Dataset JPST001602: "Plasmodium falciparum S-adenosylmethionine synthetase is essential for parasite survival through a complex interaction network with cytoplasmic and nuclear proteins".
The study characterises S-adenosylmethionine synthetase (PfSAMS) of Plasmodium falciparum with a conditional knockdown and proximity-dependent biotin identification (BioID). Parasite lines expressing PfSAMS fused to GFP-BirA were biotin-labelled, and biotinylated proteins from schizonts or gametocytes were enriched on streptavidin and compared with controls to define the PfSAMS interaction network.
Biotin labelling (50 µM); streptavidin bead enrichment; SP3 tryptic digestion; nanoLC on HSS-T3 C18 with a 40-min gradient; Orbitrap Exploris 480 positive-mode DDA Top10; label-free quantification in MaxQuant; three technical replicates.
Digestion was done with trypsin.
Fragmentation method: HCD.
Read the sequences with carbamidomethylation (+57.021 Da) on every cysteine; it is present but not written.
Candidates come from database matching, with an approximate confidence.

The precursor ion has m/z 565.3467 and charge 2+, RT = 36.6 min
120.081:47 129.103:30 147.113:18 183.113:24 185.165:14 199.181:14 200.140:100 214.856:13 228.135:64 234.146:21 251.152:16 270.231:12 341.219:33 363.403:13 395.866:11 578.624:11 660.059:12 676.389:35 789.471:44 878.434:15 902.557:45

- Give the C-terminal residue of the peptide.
  Lysine, K.

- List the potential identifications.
  NLIILDTLSK (high)

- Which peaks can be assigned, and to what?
  y1-18 = 129.10, y1 = 147.11, a2 = 200.14, b2 = 228.14, y2 = 234.15, b3 = 341.22, y6 = 676.39, y7 = 789.47, y8 = 902.56

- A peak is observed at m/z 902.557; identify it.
  Peak at m/z 902.557, assigned y8: the last 8 residues (IILDTLSK), charge 1+.

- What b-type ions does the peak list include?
  b2 and b3.

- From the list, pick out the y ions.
  y1, y2, y6, y7 and y8.

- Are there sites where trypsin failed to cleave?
  Count: 0.